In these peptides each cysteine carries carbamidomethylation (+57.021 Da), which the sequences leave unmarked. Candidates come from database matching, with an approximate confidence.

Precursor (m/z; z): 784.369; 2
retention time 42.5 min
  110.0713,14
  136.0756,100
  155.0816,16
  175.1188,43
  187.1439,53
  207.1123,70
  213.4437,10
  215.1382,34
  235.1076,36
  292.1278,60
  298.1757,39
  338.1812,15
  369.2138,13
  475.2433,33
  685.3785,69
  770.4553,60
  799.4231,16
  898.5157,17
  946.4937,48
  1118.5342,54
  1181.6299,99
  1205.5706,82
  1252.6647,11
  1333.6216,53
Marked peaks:
mz,ion
175.12,y1 +R
338.18,y2 +Y
475.24,y3 +H
685.38,y5 +PI
799.42,y6 +N
946.49,y7 +F
1118.53,y9 +GD
1205.57,y10 +S
1333.62,y12 +GA
235.11,b2 +YA
292.13,b3 +G
207.11,a2
110.07,immonium H
136.08,immonium Y
Suggested sequence: YAGASGDFNPIHYR - confident, 99%
Modified residues: none; Formula: C71H98N20O21; Backbone bonds with an ion: 10 of 13; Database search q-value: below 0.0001
Probable second peptide in the scan: TLTAPADQPATAVVGR/2 at m/z 784.43, with b2 215.14, y8 770.46, y9 898.52, y12 1181.63, y13 1252.66

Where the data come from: This one is from Microbacterium sp. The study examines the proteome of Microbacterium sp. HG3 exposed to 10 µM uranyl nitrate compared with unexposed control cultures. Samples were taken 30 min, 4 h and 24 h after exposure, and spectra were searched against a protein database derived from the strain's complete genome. Digestion enzyme: trypsin. The instrument was Q Exactive HF.